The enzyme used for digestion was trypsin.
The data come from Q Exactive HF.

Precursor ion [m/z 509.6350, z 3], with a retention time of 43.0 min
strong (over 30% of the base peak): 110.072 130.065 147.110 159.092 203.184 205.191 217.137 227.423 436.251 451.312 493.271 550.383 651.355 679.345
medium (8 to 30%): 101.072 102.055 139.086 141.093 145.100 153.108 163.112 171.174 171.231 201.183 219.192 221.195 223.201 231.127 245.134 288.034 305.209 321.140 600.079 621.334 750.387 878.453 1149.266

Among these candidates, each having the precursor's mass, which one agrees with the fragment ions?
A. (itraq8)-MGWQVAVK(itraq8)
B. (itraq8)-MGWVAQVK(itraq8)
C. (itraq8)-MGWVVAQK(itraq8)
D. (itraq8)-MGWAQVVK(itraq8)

Select D ((itraq8)-MGWAQVVK(itraq8)).

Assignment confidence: 0.99
Peak assignments:
- 101.07: imm(Q)
- 159.09: imm(W)
- 305.21: whole tag
- 436.25: b1
- 451.31: y1
- 493.27: b2
- 550.38: y2
- 651.36: a3
- 679.35: b3
- 750.39: b4
- 878.45: b5